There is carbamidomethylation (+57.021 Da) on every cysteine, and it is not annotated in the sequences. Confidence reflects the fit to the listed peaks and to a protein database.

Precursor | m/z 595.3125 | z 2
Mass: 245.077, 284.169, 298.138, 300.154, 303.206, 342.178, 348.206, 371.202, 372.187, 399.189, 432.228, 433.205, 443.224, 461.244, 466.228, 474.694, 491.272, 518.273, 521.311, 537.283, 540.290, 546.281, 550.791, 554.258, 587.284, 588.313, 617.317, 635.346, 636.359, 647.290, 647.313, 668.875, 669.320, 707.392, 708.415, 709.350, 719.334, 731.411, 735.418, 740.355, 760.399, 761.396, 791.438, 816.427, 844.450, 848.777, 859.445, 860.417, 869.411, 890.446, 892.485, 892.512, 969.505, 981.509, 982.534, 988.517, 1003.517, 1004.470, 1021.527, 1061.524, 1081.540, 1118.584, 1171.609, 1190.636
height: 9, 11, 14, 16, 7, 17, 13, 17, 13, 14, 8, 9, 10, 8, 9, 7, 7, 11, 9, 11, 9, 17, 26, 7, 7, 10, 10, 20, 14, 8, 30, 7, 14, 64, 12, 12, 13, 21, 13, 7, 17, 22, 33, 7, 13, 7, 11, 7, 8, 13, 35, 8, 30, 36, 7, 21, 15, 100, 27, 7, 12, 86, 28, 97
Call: APETGVNAFVGK
Conf.: confident
Mods: none
Chemical formula: C53H84N14O17
Calculated mass: 1188.6139 Da
Share of listed intensity explained: 29%
Backbone bonds with an ion: 8 of 11
Protein match: Pyruvate dehydrogenase E1 component subunit alpha (pdhA, A0A0H3C8U6)
Protein positions: 14-25
Protein's organism: Caulobacter vibrioides
Order not fixed by the main ion series: G5-V6, V10-K12
Fragment assignments: b3 (298.138), y3 (303.206), int GVNA (342.178), int TGVN (372.187), b4 (399.189), y5 (521.311), y11-H2O(2+) (550.791), y6 (635.346), b7 (669.320), b8 (740.355), y8 (791.438), b9-H2O (869.411), y9 (892.485), y10-H2O (1003.517), y10 (1021.527), y11 (1118.584)

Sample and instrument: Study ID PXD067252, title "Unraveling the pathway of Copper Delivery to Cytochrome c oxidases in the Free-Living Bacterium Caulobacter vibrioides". The sample comes from Caulobacter vibrioides NA1000. Experimental condition: strain: NA1000; material: whole cells. The sample was digested using trypsin. The measurements were made on timsTOF Pro.